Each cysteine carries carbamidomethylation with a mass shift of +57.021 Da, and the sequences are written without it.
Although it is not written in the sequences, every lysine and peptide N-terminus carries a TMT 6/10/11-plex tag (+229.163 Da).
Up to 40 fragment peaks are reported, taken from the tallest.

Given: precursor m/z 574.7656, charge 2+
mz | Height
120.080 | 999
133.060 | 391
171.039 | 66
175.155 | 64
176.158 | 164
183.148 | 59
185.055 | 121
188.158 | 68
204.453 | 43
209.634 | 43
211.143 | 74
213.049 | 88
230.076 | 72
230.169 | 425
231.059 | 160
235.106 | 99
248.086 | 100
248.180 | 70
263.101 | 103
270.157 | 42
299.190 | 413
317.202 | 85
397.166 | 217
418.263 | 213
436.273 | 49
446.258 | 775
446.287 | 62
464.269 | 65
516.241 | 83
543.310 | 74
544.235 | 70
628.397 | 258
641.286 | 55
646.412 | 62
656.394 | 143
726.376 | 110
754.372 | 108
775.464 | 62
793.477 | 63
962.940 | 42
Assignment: S[+79.9663]FPLFDN (near certain, 99%)
Elemental formula: C48[13C]4H75N9[15N]O17P
Calculated monoisotopic mass: 1147.5154 Da
Mass error: +1.1 ppm
Share of listed intensity explained: 66%
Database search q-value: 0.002
Protein: Protein FAM83B (FAM83B, Q5T0W9)
Protein's organism: Homo sapiens
Precursor neutral mass: 1147.517 Da
Peptide ends: one end was not made by the enzyme
Order not shown by the fragments: none
Fragment assignments: 120.08 [imm F]; 446.26 [b2-H3PO4]; 230.17 [tag ion]; 133.06 [y1]; 397.17 [b1]; 231.06 [y2-NH3]; 656.39 [b4-H3PO4]; 726.38 [a4]; 754.37 [b4]; 263.10 [int. FD]; 248.09 [y2]; 235.11 [int. FD-CO]; 516.24 [a2]; 543.31 [b3-H3PO4]; 211.14 [int. PL]; 230.08 [y2-H2O]; 544.24 [b2]; 183.15 [int. PL-CO]; 641.29 [b3]

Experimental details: The sample comes from Homo sapiens. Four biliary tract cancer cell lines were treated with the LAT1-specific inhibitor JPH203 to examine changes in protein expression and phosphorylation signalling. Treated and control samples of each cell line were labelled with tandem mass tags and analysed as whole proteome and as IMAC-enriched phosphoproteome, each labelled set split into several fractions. The sample: strain: KKU-213; material: biliary tract cancer cells; extract: IMAC phosphopeptide enrichment. Proteins were proteolysed with trypsin. Instrument = Q Exactive.